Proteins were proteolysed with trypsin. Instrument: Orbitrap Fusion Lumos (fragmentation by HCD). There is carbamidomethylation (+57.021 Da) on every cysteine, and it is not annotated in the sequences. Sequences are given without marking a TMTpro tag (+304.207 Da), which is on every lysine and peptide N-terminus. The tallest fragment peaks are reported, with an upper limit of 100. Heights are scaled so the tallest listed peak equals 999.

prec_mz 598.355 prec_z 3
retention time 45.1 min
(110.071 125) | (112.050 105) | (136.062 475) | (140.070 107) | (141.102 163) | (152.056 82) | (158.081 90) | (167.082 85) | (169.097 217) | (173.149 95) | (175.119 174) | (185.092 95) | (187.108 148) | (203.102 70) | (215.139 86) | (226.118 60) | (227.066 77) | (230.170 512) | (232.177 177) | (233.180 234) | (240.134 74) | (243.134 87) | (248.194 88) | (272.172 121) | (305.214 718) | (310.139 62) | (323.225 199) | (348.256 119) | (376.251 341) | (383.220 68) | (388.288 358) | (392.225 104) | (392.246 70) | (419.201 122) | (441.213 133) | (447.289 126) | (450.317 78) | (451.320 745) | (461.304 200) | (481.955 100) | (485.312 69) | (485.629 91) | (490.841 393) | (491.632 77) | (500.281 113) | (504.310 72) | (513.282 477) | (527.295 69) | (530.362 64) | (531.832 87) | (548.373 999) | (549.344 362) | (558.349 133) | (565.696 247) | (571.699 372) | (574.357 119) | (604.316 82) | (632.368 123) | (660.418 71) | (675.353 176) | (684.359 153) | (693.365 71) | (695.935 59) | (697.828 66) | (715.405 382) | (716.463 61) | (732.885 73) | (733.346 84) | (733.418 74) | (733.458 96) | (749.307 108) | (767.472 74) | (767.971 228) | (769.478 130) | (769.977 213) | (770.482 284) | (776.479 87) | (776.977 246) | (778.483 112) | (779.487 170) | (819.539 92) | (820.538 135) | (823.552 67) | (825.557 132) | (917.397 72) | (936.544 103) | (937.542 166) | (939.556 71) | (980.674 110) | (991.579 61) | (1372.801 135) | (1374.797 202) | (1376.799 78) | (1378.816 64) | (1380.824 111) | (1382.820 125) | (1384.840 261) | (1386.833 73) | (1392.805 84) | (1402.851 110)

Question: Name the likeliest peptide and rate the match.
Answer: AAGGAT[Phospho]PKK - 95%

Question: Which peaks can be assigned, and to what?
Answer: y1 +K 451.320 | y3 +PK 980.674 | y3++ 490.841 | b1 +A 376.251 | b2 +A 447.289 | b3 +G 504.310 | b5 +GA 632.368 | y8-H3PO4++ 660.418 | b6-H3PO4 715.405 | a1 348.256 | precursor-H3PO4+++ 565.696 | tag ion 305.214

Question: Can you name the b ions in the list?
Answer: b1, b2, b3 and b5.

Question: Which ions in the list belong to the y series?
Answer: y1 and y3.

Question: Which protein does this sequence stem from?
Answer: Histone H1.2 (H1-2, P16403), residues 141 to 149.